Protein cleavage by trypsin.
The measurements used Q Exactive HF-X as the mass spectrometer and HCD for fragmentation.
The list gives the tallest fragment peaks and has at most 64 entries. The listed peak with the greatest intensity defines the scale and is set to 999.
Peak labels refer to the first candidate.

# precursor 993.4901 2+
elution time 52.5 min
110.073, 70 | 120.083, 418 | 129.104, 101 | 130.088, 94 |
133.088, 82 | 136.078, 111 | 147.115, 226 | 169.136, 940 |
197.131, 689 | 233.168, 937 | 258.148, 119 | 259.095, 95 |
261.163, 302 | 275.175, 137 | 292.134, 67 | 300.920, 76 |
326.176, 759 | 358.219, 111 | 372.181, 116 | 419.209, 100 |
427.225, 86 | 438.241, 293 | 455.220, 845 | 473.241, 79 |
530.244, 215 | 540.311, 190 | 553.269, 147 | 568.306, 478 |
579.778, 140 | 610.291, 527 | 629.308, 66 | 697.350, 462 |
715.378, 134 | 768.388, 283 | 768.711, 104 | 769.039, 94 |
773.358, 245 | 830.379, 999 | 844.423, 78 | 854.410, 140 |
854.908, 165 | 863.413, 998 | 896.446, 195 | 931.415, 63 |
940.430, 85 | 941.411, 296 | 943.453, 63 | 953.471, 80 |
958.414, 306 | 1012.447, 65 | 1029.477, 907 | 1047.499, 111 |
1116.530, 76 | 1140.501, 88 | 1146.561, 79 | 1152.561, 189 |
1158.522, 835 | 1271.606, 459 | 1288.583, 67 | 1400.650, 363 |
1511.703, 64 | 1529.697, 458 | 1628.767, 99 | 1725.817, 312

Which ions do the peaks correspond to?
147.115 = y1 | 275.175 = y2 | 438.241 = y3 | 553.269 = y4 | 610.291 = y5 | 773.358 = y6 | 830.379 = y7 | 1029.477 = y9 | 1158.522 = y10 | 1271.606 = y11 | 1400.650 = y12 | 1529.697 = y13 | 1628.767 = y14 | 1725.817 = y15 | 863.413 = y15++ | 261.163 = b2 | 358.219 = b3 | 715.378 = b6 | 129.104 = y1-H2O | 130.088 = y1-NH3 | 258.148 = y2-NH3 | 940.430 = y8-H2O | 941.411 = y8-NH3 | 1012.447 = y9-NH3 | 1140.501 = y10-H2O | 854.410 = y15-H2O++ | 854.908 = y15-NH3++ | 233.168 = a2 | 169.136 = PV-CO internal | 197.131 = PV internal | 259.095 = EE internal | 292.134 = YQ internal | 326.176 = PVE internal | 372.181 = EEL internal | 455.220 = PVEE internal | 568.306 = PVEEL internal | 697.350 = PVEELE internal | 120.083 = imm F | 136.078 = imm Y

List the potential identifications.
- FIPVEELEAQGYGDYQK - confident

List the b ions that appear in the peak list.
b2, b3 and b6.

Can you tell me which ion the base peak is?
Assignment for m/z 830.379: y7, i.e. the last 7 residues (GYGDYQK), charge 1+.